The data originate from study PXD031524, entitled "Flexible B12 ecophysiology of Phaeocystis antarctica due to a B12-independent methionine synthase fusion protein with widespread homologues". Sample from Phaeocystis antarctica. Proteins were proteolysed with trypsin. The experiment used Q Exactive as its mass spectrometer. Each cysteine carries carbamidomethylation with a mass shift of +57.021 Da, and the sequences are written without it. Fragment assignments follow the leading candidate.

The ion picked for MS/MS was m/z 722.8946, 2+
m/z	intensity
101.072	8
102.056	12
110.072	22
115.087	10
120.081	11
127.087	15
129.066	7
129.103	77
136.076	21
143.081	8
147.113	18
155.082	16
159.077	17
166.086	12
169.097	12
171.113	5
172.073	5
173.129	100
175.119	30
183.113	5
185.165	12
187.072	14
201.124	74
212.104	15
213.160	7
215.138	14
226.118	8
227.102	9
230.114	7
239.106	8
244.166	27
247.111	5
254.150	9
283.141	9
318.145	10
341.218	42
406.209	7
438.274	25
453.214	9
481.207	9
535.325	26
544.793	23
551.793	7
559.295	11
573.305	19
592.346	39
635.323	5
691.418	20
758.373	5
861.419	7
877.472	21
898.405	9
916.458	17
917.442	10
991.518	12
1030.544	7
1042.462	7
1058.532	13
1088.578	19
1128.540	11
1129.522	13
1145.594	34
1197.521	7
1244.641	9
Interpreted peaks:
102.056  Imm-E
127.087  GP-CO internal
129.103  y1-H2O
147.113  y1
155.082  GP internal
159.077  GE-CO internal
172.073  NG internal
173.129  a2
183.113  b2-H2O
185.165  IV-CO internal
187.072  GE internal
201.124  b2
212.104  PN internal
213.160  IV internal
244.166  y2
254.150  VGP internal
341.218  y3
438.274  y4
535.325  y5
544.793  y11(2+)
573.305  y12(2+)
592.346  y6
691.418  y7
877.472  y9
991.518  y10
1088.578  y11
1145.594  y12
Rank 1: SIVGPNGEVGPPPPK
Match confidence: near certain
Chemical formula: C65H105N17O20
Calculated mass: 1443.7722 Da
Mass error: +1.7 ppm
Explained intensity: 65%
Backbone bonds with an ion: 12 of 14
Source protein: EF-hand domain-containing protein (PANT1444_LOCUS5091, A0A7S0E816)
Residues: 280-294
Neutral mass: 1443.775 Da